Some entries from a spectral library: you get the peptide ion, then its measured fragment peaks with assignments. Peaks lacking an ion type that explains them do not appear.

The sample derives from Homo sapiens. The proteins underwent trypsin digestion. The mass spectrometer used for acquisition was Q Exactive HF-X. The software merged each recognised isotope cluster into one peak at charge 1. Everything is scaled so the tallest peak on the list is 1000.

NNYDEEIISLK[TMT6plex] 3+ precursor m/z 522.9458
BEGIN PEAKS
(102.055 65) immonium E
(136.076 183) immonium Y
(173.128 211) IS-CO internal
(201.123 63) IS internal
(212.066 88) b2-NH3+
(229.093 248) b2+
(230.170 304) intact tag
(245.077 78) DE internal
(259.092 67) EE internal
(278.113 39) NY internal
(279.097 66) YD internal
(376.275 1000) y1+
(392.156 135) b3+
(408.140 48) YDE internal
(489.360 392) y2+
(490.156 78) b4-NH3+
(507.183 69) b4+
(537.182 54) YDEE internal
(576.392 954) y3+
(619.197 38) b5-NH3+
(636.226 44) b5+
(689.476 148) y4+
(748.242 57) b6-NH3+
(765.268 55) b6+
END PEAKS
Estimated probability: 0.99